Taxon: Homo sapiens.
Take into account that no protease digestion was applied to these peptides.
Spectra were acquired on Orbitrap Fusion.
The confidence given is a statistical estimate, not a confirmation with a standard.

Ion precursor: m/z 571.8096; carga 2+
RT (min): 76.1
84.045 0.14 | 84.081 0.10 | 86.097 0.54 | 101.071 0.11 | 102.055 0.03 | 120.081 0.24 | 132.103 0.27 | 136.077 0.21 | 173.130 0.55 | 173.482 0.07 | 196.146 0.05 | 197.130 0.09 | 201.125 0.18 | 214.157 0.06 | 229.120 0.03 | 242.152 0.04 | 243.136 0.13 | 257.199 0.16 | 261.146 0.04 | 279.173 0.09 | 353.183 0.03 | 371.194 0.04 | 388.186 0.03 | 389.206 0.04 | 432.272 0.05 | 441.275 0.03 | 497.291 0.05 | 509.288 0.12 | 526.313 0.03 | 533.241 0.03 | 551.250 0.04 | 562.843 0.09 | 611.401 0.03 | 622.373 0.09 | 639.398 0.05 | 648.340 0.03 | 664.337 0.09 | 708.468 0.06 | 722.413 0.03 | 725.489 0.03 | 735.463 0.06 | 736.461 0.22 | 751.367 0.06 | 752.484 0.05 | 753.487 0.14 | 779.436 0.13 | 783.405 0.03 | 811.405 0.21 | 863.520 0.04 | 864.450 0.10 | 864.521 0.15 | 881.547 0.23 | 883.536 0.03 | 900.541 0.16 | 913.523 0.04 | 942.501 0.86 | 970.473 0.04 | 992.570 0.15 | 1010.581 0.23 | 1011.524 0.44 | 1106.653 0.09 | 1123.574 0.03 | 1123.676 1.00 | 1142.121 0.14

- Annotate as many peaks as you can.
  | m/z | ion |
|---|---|
| 132.103 | y(1) |
| 279.173 | y(2) |
| 722.413 | y(6) |
| 779.436 | y(7) |
| 942.501 | y(8) |
| 201.125 | b(2) |
| 751.367 | b(7) |
| 864.450 | b(8) |
| 1011.524 | b(9) |
| 173.130 | a(2) |
| 229.120 | internal DL |
| 388.186 | internal GSKD |
| 84.081 | imm(K-NH3) |
| 86.097 | imm(L/I) |
| 120.081 | imm(F) |
| 136.077 | imm(Y) |

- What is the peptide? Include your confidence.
  SIYGSKDLFI
Confidence in the match: 99%

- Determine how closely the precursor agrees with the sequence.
  The theoretical value, m/z 571.8082, yields a relative error of +2.4 ppm.

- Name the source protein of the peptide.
  Anaphase-promoting complex subunit 2 (ANAPC2, Q9UJX6), residues 507 to 516.

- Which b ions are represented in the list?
  b2, b7, b8 and b9.

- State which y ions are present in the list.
  y1, y2, y6, y7 and y8.